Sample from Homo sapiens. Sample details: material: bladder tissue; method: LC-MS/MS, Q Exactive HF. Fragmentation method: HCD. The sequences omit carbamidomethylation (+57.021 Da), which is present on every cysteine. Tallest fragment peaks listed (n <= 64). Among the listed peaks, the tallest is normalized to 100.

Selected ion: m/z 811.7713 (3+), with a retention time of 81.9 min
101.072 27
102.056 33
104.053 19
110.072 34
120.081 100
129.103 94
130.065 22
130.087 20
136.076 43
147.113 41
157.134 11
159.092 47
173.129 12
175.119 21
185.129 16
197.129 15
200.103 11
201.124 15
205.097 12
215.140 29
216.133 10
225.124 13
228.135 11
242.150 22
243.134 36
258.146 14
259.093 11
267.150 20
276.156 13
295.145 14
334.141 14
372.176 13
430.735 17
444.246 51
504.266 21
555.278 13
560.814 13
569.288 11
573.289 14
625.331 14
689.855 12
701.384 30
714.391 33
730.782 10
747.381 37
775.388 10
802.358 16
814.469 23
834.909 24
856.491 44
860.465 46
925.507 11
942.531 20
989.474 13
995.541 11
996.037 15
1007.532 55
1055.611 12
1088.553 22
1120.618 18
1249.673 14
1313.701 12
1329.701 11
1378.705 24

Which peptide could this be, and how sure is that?
RFVETNLFLEEIQIKEPAEK
ID confidence: firm

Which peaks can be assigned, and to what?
{"Imm-Q": 101.072, "Imm-E": 102.056, "Imm-F": 120.081, "y1-18": 129.103, "y1-17": 130.087, "y1": 147.113, "internal LE-28": 215.140, "internal LE-18": 225.124, "internal NL": 228.135, "internal IQ": 242.150, "internal LE": 243.134, "y2-18": 258.146, "internal EE": 259.093, "y2": 276.156, "internal LEE": 372.176, "b7^2": 430.735, "y4": 444.246, "b8^2": 504.266, "y5-18": 555.278, "b9^2": 560.814, "y5": 573.289, "b10^2": 625.331, "b11^2": 689.855, "y6": 701.384, "b6": 747.381, "y7": 814.469, "b7": 860.465, "y8-17": 925.507, "y8": 942.531, "b16^2": 995.541, "b16^2 isotope": 996.037, "b8": 1007.532, "y9": 1055.611, "b9": 1120.618, "y11": 1313.701, "b11": 1378.705}

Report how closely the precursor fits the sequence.
The calculated m/z equals 811.7723; accordingly, the error equals -1.3 ppm.